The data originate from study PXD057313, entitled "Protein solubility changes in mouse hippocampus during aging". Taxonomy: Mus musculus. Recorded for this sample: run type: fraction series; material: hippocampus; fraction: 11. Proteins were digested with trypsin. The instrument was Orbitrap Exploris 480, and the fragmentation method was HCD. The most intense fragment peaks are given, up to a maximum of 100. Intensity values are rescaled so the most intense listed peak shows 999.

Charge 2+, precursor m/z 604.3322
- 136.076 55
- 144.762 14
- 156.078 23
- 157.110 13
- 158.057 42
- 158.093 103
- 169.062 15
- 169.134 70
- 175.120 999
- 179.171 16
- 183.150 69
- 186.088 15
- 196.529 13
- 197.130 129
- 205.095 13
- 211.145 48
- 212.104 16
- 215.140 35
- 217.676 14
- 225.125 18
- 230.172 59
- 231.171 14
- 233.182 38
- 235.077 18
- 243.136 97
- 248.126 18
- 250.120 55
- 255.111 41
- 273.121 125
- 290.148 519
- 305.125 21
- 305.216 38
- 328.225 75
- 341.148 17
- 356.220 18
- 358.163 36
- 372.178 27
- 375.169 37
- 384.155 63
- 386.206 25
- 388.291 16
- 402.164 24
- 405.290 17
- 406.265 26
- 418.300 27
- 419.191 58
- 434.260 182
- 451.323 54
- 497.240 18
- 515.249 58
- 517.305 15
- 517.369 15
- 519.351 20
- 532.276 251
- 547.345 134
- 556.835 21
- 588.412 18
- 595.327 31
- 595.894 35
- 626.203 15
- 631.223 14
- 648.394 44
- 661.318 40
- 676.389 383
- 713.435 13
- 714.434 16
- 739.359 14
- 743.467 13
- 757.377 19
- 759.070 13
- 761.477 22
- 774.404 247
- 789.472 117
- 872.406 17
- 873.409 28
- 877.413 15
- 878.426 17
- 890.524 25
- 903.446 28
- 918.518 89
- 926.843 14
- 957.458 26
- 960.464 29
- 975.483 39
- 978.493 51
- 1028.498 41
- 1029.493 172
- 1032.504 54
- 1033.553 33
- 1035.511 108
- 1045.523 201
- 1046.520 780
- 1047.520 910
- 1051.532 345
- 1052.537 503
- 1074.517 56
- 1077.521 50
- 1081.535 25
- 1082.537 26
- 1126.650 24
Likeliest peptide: (tmtpro)-ELELEDR
How sure: good, 95%
Modified residues: a TMTpro tag on the N-terminus | Error: +6.8 ppm | Protein: [F-actin]-monooxygenase MICAL3 (Mical3, Q8CJ19)
Annotated peaks: y1 at 175.120, y2 at 290.148, b3 at 676.389, y4 at 532.276, y6 at 774.404, b1 at 434.260, b2 at 547.345, y2-NH3 at 273.121, b4 at 789.472, y1-NH3 at 158.093, internal LE at 243.136, b5 at 918.518, y4-NH3 at 515.249, y3 at 419.191, a3 at 648.394, y5 at 661.318, tag ion at 305.216, internal LED at 358.163, internal LE-CO at 215.140, b6 at 1033.553, precursor-H2O++ at 595.327, internal ELE at 372.178, a1 at 406.265, a5 at 890.524, y3-NH3 at 402.164, a4 at 761.477, a2 at 519.351, y6-NH3 at 757.377, internal LEL at 356.220, internal LE-H2O at 225.125, y1-H2O at 157.110